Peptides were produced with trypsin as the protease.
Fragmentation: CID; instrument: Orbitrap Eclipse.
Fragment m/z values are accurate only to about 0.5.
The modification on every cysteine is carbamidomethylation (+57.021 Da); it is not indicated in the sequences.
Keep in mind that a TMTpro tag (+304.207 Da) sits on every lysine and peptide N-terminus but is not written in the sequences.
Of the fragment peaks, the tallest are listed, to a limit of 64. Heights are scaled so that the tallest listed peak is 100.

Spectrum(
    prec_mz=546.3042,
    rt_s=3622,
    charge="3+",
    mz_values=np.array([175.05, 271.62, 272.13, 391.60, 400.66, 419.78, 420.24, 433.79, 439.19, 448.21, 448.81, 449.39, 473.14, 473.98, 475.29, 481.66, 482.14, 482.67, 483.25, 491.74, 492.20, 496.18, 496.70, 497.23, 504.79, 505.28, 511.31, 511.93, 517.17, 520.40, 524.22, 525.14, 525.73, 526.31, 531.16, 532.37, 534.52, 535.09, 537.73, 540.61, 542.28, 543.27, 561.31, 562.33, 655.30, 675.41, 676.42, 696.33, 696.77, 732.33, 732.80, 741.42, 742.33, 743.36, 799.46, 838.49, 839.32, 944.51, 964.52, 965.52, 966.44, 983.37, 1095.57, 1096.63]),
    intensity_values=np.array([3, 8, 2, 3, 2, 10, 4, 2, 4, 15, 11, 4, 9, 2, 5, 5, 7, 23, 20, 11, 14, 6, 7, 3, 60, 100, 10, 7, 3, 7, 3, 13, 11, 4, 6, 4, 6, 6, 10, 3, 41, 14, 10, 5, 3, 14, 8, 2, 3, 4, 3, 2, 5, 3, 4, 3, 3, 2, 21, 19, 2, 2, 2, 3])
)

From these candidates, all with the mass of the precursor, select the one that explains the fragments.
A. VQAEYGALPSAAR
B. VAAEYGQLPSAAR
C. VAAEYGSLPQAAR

It's C: VAAEYGSLPQAAR.

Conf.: 0.99
Peak labels: 175.05 -> y1 +R, 542.28 -> y5, 655.30 -> y6 +L, 742.33 -> y7 +S, 799.46 -> y8 +G, 475.29 -> b2 +VA, 675.41 -> b4 +AE, 838.49 -> b5 +Y, 419.78 -> b5++, 448.21 -> b6++ +G, 492.20 -> b7++ +S, 1095.57 -> b8 +L, 696.33 -> b11++ +PQA, 525.14 -> y5-NH3, 964.52 -> b7-H2O, 482.67 -> b7-H2O++, 473.14 -> y9-H2O++ or y9-NH3++, 537.73 -> y10-NH3++ or y10-H2O++, 543.27 -> y5 13C, 676.42 -> b4 13C, 743.36 -> y7 13C